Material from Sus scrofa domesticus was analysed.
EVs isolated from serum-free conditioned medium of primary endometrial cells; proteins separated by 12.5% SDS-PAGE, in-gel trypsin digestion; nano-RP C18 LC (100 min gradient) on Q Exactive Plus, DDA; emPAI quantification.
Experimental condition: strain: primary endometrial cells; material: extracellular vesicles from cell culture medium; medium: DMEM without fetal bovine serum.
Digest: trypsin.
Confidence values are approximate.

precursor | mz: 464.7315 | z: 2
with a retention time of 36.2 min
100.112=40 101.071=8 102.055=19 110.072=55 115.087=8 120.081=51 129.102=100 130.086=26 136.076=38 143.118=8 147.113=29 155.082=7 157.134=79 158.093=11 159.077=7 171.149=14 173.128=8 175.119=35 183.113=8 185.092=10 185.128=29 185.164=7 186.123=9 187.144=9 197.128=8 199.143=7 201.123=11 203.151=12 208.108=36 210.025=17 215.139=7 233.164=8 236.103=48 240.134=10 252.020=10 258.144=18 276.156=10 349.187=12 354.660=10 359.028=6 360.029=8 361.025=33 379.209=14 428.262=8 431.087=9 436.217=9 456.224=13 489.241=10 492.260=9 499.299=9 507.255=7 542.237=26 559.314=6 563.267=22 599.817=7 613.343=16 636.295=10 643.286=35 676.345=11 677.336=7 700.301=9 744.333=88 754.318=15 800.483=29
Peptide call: ALTTM(+31.99)GFR
Reliability: 90%
Other contenders: n/a
Modifications: dioxidation on M5 | Elemental formula: C39H65N11O13S | Error: +0.0 ppm | Backbone bonds with an ion: 5 of 7 | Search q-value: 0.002
Fragment matches: y6 (744.333); a2 (157.134); imm F (120.081); y1 (175.119); y5 (643.286); b2 (185.128); y4 (542.237); y3 (379.209); y1-NH3 (158.093)